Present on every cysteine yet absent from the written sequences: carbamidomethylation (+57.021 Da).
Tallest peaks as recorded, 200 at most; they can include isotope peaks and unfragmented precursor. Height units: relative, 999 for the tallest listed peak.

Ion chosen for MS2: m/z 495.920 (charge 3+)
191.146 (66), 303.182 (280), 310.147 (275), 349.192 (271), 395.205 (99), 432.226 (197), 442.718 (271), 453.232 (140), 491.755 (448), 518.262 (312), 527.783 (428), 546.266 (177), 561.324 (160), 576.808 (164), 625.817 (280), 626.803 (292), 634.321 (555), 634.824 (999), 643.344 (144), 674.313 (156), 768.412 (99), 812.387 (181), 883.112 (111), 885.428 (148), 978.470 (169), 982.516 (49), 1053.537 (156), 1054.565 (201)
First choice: AFDVAVDAHKEQR
Match confidence: secure
Also possible: nothing close
Modifications: none | Chemical formula: C64H100N20O21 | Share of listed intensity explained: 43% | Observed mass: 1484.738 Da | Residues whose order the peaks leave open: A1-F2, V6-D7, H9-K10, Q12-R13
Ions assigned:
y11++ 634.321
y8++ 491.755
y9-H2O++ 518.262
y2+ 303.182
y11-NH3++ 625.817
y5++ 349.192
y3+ 432.226
y10++ 576.808
y9+ 1053.537
HKE internal 395.205
y6+ 768.412
y8+ 982.516

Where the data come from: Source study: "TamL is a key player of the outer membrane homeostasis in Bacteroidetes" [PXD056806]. The sample was sourced from Flavobacterium johnsoniae. Sample details: medium: CYE medium. Protease used: trypsin. The experiment used timsTOF Pro as its mass spectrometer.